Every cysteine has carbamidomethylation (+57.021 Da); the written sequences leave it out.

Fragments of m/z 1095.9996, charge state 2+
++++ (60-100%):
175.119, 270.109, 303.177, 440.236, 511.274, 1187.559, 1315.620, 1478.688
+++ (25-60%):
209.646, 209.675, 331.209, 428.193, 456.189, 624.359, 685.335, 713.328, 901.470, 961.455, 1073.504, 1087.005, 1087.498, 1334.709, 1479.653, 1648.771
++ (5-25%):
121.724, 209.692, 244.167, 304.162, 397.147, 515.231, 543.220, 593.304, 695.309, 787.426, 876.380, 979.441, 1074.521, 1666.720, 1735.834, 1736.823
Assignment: GPDWSGLYQNGDNYLAHQR (99%)
PTMs: none; Precursor error: -1.5 ppm; Explained intensity: 77%; Bonds covered: 14 of 18
Fragment annotation: y1 175.119, y2 303.177, y3 440.236, y4 511.274, y5 624.359, y6 787.426, y7 901.470, y9 1073.504, y10 1187.559, y11 1315.620, y12 1478.688, y14 1648.771, y15 1735.834, y16++ 961.455, b3 270.109, b4 456.189, b5 543.220, b7 713.328, b8 876.380, b7-H2O 695.309, a4 428.193, a7 685.335, precursor-H2O++ 1087.005, precursor-NH3++ 1087.498, y15 isotope 1736.823

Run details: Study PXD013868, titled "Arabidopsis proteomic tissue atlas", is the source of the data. The sample material stems from Arabidopsis thaliana. Recorded for this sample: strain: Columbia-0; genotype: wild type. For digestion, trypsin was used. MS instrument: Q Exactive HF | fragmentation: HCD.